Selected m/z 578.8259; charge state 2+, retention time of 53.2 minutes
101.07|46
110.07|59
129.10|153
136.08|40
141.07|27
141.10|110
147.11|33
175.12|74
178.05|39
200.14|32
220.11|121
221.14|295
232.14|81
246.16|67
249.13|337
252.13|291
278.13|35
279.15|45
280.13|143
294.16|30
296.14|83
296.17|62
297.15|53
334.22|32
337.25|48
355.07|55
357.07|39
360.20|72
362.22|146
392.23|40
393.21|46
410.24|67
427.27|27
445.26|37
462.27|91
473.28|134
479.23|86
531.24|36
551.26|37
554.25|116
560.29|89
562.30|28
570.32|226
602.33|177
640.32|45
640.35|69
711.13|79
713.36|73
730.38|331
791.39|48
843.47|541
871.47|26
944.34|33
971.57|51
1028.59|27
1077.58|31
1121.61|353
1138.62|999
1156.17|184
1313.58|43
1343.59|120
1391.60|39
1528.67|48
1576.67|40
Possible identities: {"(cam)-QKLQELQGR": "leaning", "QK(cam)LQELQGR": "doubtful"}
Identified fragments, taking the likeliest candidate:
y1 175.12
y2 232.14
y3 360.20
y4 473.28
y5 602.33
y6 730.38
y7 843.47
y8 971.57
b3 427.27
y6-NH3 713.36
b2-H2O 296.17
b2-NH3 297.15
b3-NH3 410.24
precursor-NH3^2 570.32
imm Q 101.07

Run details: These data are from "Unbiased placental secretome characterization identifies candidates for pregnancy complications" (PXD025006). The sample under study is from Mus musculus. Protein digestion was performed with trypsin. Data were collected on Q Exactive.